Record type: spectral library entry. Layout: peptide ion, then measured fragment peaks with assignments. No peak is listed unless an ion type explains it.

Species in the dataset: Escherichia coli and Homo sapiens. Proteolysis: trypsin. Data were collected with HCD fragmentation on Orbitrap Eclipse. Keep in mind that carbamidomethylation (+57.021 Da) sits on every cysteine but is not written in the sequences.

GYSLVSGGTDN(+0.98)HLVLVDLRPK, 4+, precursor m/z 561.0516
pic 129.102 intensité 29 <y1-H2O>
pic 136.076 intensité 46 <immonium Y>
pic 173.128 intensité 52 <int(SL-CO)>
pic 187.108 intensité 15 <int(VS)>
pic 193.097 intensité 100 <a2>
pic 201.123 intensité 40 <int(SL)>
pic 221.092 intensité 30 <b2>
pic 257.179 intensité 16 <y4²⁺>
pic 290.113 intensité 33 <b3-H2O>
pic 308.124 intensité 33 <b3>
pic 403.197 intensité 16 <b4-H2O>
pic 513.351 intensité 63 <y4>
pic 595.375 intensité 16 <y10²⁺>
pic 628.377 intensité 40 <y5>
pic 652.888 intensité 16 <y11²⁺>
pic 727.445 intensité 28 <y6>
pic 789.434 intensité 16 <y14²⁺>
pic 817.945 intensité 35 <y15²⁺>
pic 840.528 intensité 43 <y7>
pic 852.455 intensité 14 <y16-H2O²⁺>
pic 861.460 intensité 53 <y16²⁺>
pic 939.596 intensité 30 <y8>
pic 1052.679 intensité 28 <y9>
ID confidence: 0.98